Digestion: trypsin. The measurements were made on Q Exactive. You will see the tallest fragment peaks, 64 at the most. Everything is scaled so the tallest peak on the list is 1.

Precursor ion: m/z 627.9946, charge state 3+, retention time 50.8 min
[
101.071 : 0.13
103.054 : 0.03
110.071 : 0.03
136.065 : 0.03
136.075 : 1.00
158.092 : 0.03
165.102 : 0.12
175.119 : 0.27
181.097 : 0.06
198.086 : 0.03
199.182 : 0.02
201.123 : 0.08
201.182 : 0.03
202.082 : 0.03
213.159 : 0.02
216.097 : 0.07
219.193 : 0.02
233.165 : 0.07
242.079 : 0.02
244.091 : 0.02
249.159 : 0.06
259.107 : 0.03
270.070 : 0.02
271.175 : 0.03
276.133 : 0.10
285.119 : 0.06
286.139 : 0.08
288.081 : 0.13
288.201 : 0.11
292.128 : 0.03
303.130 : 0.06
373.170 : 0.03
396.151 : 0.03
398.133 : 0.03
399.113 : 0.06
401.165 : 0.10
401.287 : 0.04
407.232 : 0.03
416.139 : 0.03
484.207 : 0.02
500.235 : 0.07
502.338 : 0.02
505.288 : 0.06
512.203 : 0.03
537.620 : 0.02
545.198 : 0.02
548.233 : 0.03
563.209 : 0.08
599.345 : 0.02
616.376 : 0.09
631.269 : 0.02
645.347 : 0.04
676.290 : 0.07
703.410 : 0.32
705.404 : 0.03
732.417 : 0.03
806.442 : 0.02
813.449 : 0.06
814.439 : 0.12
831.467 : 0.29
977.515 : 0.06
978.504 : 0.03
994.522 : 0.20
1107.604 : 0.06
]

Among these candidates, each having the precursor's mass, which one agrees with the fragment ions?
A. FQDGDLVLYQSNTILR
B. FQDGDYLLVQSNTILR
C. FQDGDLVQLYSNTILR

A fits best. Matched b and y ions by option: 12 for A, 9 for B and 10 for C.

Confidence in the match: high, 99%
Annotation: 136.075: Imm-Y, 703.410: y6, 831.467: y7, 175.119: y1, 994.522: y8, 288.081: DGD internal, 101.071: Imm-Q, 814.439: y7-NH3, 288.201: y2, 276.133: b2, 401.165: DGDL internal, 616.376: y5, 563.209: b5, 286.139: GDL internal, 676.290: b6, 216.097: QS internal, 1107.604: y9, 813.449: y7-H2O, 285.119: SNT-H2O internal, 303.130: SNT internal, 977.515: y8-NH3, 401.287: y3, 198.086: QS-H2O internal, 158.092: y1-NH3, 407.232: y7-H2O++, 292.128: YQ internal, 416.139: QDGD internal, 271.175: y2-NH3, 202.082: SN internal, 259.107: b2-NH3, 213.159: LV internal, 244.091: QD internal, 599.345: y5-NH3, 545.198: b5-H2O, 502.338: y4